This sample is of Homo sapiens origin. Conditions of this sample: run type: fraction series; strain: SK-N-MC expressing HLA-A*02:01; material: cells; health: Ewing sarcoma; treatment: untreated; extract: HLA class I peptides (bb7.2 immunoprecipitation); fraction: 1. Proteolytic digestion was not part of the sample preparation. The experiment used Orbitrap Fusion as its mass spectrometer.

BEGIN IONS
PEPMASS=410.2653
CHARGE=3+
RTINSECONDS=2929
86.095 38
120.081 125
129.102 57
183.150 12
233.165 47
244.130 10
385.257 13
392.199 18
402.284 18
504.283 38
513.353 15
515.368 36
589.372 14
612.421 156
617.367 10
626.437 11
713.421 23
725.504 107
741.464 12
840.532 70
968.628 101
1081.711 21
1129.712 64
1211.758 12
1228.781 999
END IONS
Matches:
1. FIKDLPIRKV, confident, 99%
Modified residues: none; Elemental formula: C59H101N15O13; Mass error: +3.0 ppm; Intensity explained: 89%; Bonds covered: 7 of 9; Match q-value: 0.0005; From protein: DNA polymerase kappa (POLK, Q9UBT6); Position in protein: 345-354; Protein's organism: Homo sapiens; Measured neutral mass: 1227.774 Da
Fragment ions: imm(L/I) = 86.095, imm(F) = 120.081, a2 = 233.165, b4-NH3(2+) = 244.130, y3-NH3 = 385.257, y3 = 402.284, b4 = 504.283, y4 = 515.368, a5 = 589.372, y5 = 612.421, b5 = 617.367, y6 = 725.504, y7 = 840.532, y8 = 968.628, y9 = 1081.711, p = 1228.781